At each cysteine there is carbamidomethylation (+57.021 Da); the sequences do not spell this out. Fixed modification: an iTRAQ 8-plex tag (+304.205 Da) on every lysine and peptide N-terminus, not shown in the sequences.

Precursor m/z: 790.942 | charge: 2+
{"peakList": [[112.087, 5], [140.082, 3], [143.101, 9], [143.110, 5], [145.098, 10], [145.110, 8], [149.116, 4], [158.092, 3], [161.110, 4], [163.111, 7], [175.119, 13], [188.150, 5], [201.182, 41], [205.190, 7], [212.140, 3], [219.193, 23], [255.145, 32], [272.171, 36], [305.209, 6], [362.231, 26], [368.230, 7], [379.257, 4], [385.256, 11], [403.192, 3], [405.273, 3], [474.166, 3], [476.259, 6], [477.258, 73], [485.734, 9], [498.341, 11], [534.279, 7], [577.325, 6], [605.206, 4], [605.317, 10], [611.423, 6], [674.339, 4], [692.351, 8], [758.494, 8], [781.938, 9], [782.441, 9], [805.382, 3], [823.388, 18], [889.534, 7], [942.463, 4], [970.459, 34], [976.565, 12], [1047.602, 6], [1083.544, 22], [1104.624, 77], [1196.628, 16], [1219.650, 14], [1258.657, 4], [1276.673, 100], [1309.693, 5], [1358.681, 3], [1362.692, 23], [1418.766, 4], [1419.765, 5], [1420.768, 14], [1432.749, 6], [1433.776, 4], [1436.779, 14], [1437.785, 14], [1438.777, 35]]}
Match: GDGASMFILLPR
Reliability: 99%
Modifications: only the fixed ones
Matched intensity: 56%
Backbone bonds with an ion: 11 of 11
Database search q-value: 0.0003
From protein: Putative serine proteinase inhibitor (C7M84_022165, A0A3R7QNE7)
Taxon: Penaeus vannamei
Ion assignments:
| m/z | ion |
|---|---|
| 112.087 | immonium R-NH3 |
| 158.092 | y_1-NH3 |
| 175.119 | y_1 |
| 255.145 | y_2-NH3 |
| 272.171 | y_2 |
| 362.231 | b_1 |
| 368.230 | y_3-NH3 |
| 385.256 | y_3 |
| 477.258 | b_2 |
| 498.341 | y_4 |
| 534.279 | b_3 |
| 577.325 | a_4 |
| 605.317 | b_4 |
| 611.423 | y_5 |
| 674.339 | b_5-H2O |
| 692.351 | b_5 |
| 758.494 | y_6 |
| 781.938 | precursor-H2O++ |
| 782.441 | precursor-H2O++ 13C |
| 805.382 | b_6-H2O |
| 823.388 | b_6 |
| 889.534 | y_7 |
| 942.463 | a_7 |
| 970.459 | b_7 |
| 976.565 | y_8 |
| 1047.602 | y_9 |
| 1083.544 | b_8 |
| 1104.624 | y_10 |
| 1196.628 | b_9 |
| 1219.650 | y_11 |

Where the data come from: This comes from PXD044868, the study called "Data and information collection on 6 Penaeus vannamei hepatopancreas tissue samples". Species: Penaeus vannamei. Conditions of this sample: material: hepatopancreas; treatment: white spot syndrome virus infection; time: 12 h post infection. Protease used: trypsin. For these measurements the instrument was Q Exactive HF.